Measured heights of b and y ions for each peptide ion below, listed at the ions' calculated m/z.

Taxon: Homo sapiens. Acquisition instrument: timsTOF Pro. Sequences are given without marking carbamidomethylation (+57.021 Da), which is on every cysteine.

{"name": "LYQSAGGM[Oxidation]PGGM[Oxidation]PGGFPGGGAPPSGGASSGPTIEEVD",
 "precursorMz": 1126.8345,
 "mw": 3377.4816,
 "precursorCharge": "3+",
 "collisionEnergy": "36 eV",
 "Mz": [362.156,405.213,491.198,563.282,604.282,802.383,824.361,859.404,921.413,946.436,1033.468,1182.492,1218.548,1499.686,1540.656],
 "relInt": [69,16,100,38,28,34,38,34,36,29,28,40,20,12,11],
 "ion": ["y3","b3","y4","b5","y5","y7","b8","y8","b9","y9","y10","b12","y13","y16","b16"]}

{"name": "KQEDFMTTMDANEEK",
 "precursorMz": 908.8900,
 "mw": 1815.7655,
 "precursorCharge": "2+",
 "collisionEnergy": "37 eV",
 "Mz": [386.203,405.198,501.230,519.241,590.278,648.299,705.305,880.387,937.393,1038.441,1112.475],
 "relInt": [61,48,39,41,49,73,86,100,35,41,6],
 "ion": ["b3","y3","b4","y4","y5","b5","y6","b7","y8","y9","b9"]}

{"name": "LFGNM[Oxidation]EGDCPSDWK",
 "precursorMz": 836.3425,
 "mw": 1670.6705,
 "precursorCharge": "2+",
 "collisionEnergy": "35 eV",
 "Mz": [261.160,318.181,333.192,432.224,448.219,535.251,579.260,632.304,708.302,765.324,792.334,880.351,907.361,964.383,1040.381,1093.426,1224.466,1240.461,1339.493,1411.525],
 "relInt": [62,89,67,61,100,58,53,31,49,42,59,24,58,31,29,89,52,14,67,19],
 "ion": ["b2","b3","y2","b4","y3","y4","b5","y5","b6","b7","y6","b8","y7","y8","b9","y9","b11","y10","b12","y12"]}

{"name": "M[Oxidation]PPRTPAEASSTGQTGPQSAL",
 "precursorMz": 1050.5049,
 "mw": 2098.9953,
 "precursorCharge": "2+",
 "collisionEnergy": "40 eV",
 "Mz": [498.249,515.282,572.304,599.297,673.352,767.387,858.432,896.429,959.479,967.467,1046.511,1054.499,1299.600,1602.761],
 "relInt": [66,75,67,53,70,45,52,40,59,100,53,16,37,40],
 "ion": ["b4","y5","y6","b5","y7","b7","y9","b8","y10","b9","y11","b10","b13","y17"]}

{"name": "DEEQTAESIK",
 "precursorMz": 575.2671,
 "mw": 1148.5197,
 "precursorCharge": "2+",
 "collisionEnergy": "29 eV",
 "Mz": [347.229,374.119,547.309,648.356,776.415,905.457,1003.421],
 "relInt": [74,62,100,77,45,66,73],
 "ion": ["y3","b3","y5","y6","y7","y8","b9"]}

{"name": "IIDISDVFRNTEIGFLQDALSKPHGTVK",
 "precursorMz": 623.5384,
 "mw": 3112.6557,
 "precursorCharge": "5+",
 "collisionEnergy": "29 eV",
 "Mz": [342.202,404.250,455.286,519.309,541.309,576.822,638.362,640.852,657.345,697.394,702.362,799.438,853.489,855.981,1037.610,1274.674,1393.780],
 "relInt": [75,69,46,100,53,76,85,50,37,64,86,73,62,65,75,72,37],
 "ion": ["b3","y4","b4","y10^2","y5","y11^2","y6","y12^2","b6","y13^2","b12^2","y15^2","y8","y16^2","y10","b11","y13"]}

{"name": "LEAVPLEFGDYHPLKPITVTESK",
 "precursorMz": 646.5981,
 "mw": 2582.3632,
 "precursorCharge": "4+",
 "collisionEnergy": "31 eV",
 "Mz": [234.145,243.134,314.171,363.187,606.864,623.376,664.351,752.419,756.925],
 "relInt": [64,68,100,86,59,38,66,84,83],
 "ion": ["y2","b2","b3","y3","y11^2","b6","y6","b7","y13^2"]}